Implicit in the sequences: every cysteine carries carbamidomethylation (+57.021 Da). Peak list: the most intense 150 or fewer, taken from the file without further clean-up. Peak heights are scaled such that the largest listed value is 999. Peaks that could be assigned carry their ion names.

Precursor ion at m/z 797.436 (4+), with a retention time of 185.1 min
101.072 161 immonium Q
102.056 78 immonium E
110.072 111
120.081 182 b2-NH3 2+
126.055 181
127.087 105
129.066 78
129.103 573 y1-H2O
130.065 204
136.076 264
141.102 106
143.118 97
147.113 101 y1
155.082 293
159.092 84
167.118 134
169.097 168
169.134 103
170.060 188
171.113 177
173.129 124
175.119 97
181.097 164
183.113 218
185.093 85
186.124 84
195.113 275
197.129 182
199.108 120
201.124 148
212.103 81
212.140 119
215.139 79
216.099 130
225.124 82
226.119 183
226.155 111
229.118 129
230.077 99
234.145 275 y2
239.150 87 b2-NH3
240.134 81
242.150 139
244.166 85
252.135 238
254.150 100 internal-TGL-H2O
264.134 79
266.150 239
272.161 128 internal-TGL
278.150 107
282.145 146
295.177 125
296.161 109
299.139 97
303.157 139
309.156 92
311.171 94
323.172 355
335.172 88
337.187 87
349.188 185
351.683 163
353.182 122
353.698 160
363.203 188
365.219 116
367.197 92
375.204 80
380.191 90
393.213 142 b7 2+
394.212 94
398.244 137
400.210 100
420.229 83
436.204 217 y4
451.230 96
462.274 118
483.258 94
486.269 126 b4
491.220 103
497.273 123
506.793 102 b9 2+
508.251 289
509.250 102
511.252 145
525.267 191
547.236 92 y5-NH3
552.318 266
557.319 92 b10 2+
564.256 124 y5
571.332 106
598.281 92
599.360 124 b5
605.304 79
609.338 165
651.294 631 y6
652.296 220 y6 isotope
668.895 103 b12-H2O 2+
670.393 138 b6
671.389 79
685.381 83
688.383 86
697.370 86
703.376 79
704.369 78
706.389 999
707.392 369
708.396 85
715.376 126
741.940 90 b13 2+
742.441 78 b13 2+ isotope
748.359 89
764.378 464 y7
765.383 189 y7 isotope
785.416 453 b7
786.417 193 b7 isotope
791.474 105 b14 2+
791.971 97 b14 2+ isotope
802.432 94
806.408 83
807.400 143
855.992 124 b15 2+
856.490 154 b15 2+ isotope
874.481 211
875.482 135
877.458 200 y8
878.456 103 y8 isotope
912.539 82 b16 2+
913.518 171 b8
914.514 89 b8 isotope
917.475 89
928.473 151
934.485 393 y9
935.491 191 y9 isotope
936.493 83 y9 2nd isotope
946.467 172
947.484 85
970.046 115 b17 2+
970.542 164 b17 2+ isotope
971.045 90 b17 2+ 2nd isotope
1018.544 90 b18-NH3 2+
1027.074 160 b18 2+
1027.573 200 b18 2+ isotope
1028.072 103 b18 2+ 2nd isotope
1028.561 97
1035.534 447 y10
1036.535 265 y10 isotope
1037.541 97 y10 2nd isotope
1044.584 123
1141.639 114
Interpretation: VRTELADKVTKLQVELDNVTGLLSQSDSK (very high, 99%)
Modified residues: none | Monoisotopic mass: 3185.7143 Da | Protein: Myosin-9 (MYH9, P35579) | Protein positions: 1267-1295 | Protein's organism: Homo sapiens | Observed mass: 3185.715 Da

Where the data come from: organism=Homo sapiens. Recorded for this sample: material: peripheral blood mononuclear cells; treatment: inflammatory stimulation; extract: nuclear proteins; method: Q Exactive LC-MS/MS. The sample was digested using trypsin. The fragments were produced by HCD.